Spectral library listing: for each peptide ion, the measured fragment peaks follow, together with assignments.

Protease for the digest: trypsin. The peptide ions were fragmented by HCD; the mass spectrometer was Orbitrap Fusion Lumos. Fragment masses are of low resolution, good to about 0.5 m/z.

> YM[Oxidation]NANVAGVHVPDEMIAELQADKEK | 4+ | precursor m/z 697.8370
- 201.0,"29.2"
- 230.1,"84.9"
- 278.2,"25.0"
- 311.2,"32.0" = b2
- 393.2,"36.5"
- 404.3,"22.7" = y3
- 421.1,"66.2"
- 425.2,"25.3" = b3
- 516.5,"22.6" = y9(2+)
- 519.4,"22.5" = y4
- 537.4,"29.1" = b10(2+)
- 572.6,"31.9"
- 590.4,"46.4" = y5
- 680.4,"26.8"
- 682.3,"22.5"
- 701.4,"32.2" = y6-NH3
- 718.4,"41.7" = y6
- 757.5,"53.9" = b14(2+)
- 785.2,"29.5"
- 791.5,"25.0"
- 809.2,"98.6" = y14(2+)
- 810.1,"32.6"
- 823.0,"42.8" = b15(2+)
- 827.1,"32.9" = y23(3+)
- 831.5,"52.2" = y7
- 832.5,"22.6" = y7+i
- 858.6,"26.4" = y15(2+)
- 902.6,"45.2"
- 927.3,"28.9" = y16(2+)
- 960.6,"50.9" = y8
- 961.6,"22.9" = y8+i
- 1031.6,"100.0" = y9
- 1032.6,"53.5" = y9+i
- 1033.6,"23.1"
- 1040.8,"49.3" = y19(2+)
- 1041.7,"22.5"
- 1144.7,"22.0" = y10
- 1147.8,"25.5"
- 1616.9,"39.9" = y14
- 1617.9,"25.3" = y14+i
Conf.: secure, 99%

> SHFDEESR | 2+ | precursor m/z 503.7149
- 166.2,"6.2"
- 167.0,"11.2"
- 197.1,"10.1" = a2
- 208.1,"7.0" = b2-NH3
- 221.1,"11.8"
- 225.1,"45.8" = b2
- 226.2,"6.8"
- 239.1,"5.7"
- 262.2,"10.6" = y2
- 281.1,"48.0"
- 282.0,"12.4"
- 298.9,"67.5"
- 300.0,"21.1"
- 341.0,"6.4"
- 342.1,"3.8"
- 345.0,"24.6"
- 346.1,"5.0"
- 359.0,"12.0"
- 360.1,"6.1"
- 372.2,"8.7" = b3
- 373.2,"3.9"
- 391.3,"5.1" = y3
- 415.1,"46.8"
- 416.1,"21.5"
- 460.1,"23.1"
- 460.9,"7.5"
- 465.0,"4.0"
- 472.0,"21.9"
- 477.4,"9.1"
- 485.5,"8.8"
- 486.4,"11.4"
- 487.3,"4.0" = b4
- 495.1,"10.3" = prec-H2O(2+)
- 520.3,"14.4" = y4
- 521.3,"6.7" = y4+i
- 635.3,"30.4" = y5
- 636.3,"4.3" = y5+i
- 782.4,"100.0" = y6
- 783.3,"40.4" = y6+i
- 784.3,"4.4"
Conf.: secure, 99%